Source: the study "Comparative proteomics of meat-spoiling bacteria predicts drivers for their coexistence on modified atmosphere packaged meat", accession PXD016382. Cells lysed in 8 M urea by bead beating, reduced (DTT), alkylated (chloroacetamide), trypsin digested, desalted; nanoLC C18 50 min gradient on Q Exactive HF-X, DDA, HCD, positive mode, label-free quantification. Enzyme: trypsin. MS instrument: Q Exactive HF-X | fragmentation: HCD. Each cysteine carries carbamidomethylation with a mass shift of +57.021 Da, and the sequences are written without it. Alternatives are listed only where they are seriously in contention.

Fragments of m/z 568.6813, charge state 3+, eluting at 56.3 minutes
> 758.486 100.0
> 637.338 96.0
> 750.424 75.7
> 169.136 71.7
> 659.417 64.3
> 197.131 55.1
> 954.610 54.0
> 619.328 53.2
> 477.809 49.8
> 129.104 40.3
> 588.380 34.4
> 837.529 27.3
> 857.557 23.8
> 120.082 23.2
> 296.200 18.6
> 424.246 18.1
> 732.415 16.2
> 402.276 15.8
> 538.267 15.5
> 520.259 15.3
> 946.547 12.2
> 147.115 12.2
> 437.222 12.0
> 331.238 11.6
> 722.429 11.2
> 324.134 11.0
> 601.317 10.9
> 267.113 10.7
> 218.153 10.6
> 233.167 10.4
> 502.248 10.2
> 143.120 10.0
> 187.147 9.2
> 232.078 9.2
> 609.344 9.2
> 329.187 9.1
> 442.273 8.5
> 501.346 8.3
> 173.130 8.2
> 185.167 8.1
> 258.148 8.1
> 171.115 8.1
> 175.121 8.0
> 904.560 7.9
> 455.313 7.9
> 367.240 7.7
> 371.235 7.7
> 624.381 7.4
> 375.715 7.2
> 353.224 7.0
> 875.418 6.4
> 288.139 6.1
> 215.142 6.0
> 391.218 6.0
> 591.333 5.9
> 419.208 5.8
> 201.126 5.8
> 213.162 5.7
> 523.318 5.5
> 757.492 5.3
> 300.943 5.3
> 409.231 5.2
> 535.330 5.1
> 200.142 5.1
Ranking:
1. EHGITVIPVVASVALAK - 99%
Mods: none
Chemical formula: C78H134N20O22
Cleavages seen: 15 of 16
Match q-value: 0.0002
Protein: Probable nitronate monooxygenase (fabK, A0AAW9K4D0)
Species: Carnobacterium maltaromaticum
Measured neutral mass: 1703.022 Da
Explained peaks: y8 (758.486); b6 (637.338); b7 (750.424); int(PV-CO) (169.136); y7 (659.417); int(PV) (197.131); y10 (954.610); b6-H2O (619.328); y10^2 (477.809); y1-H2O (129.104); y6 (588.380); y9 (857.557); int(PVV) (296.200); b8^2 (424.246); b7-H2O (732.415); y4 (402.276); b5 (538.267); b5-H2O (520.259); b9 (946.547); y1 (147.115); b4 (437.222); y3 (331.238); a7 (722.429); b3 (324.134); b2 (267.113); y2 (218.153); int(GI-CO) (143.120); int(IT-CO) (187.147); a6 (609.344); int(ASVA) (329.187); y5 (501.346); int(VI-CO) (185.167); int(VAS) (258.148); int(GI) (171.115); int(PVVA) (367.240); y8-NH3^2 (371.235); b7^2 (375.715); int(IT) (215.142); b4-H2O (419.208); y2-NH3 (201.126); int(VI) (213.162); y2-H2O (200.142)